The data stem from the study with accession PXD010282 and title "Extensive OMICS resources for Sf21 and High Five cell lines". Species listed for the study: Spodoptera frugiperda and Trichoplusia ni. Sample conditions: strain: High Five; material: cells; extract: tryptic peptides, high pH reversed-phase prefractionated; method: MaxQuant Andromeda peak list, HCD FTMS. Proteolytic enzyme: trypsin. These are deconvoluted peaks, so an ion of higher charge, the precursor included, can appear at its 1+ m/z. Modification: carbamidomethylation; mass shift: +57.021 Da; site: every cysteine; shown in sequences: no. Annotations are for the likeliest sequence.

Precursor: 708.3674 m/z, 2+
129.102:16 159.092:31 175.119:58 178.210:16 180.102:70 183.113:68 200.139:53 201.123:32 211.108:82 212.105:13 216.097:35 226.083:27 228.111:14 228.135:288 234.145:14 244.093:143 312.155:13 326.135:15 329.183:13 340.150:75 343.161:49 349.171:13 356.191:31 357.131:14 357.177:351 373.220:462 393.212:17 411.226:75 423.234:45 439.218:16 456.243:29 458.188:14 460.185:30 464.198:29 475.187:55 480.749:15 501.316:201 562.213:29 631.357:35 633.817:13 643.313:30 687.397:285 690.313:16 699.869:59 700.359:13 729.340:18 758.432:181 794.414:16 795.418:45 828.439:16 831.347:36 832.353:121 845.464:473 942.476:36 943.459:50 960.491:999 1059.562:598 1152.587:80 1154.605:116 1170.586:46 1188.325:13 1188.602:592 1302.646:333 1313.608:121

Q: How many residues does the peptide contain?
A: Residues: 12.

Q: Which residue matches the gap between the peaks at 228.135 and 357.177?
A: Measured gap 129.042 versus residue mass 129.043: a match to glutamate (E).

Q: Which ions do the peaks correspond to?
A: 159.09 = imm(W), 175.12 = y1, 200.14 = a2, 211.11 = b2-NH3, 216.10 = internal-NE-CO, 226.08 = internal-NE-H2O, 228.14 = b2, 244.09 = internal-NE, 329.18 = a3, 340.15 = b3-NH3, 343.16 = internal-NEV, 356.19 = y3-NH3, 357.18 = b3, 373.22 = y3, 423.23 = y7++, 439.22 = b4-NH3, 456.24 = b4, 458.19 = internal-NEVD, 460.19 = internal-DSAW, 480.75 = y8++, 501.32 = y4, 643.31 = y11-NH3++, 687.40 = y5, 729.34 = b7, 758.43 = y6, 828.44 = y7-NH3, 845.46 = y7, 942.48 = y8-H2O, 943.46 = y8-NH3, 960.49 = y8, 1059.56 = y9, 1170.59 = y10-H2O, 1188.60 = y10, 1302.65 = y11

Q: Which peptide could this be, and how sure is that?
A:
1. LNEVDSAWKPTR [almost certain]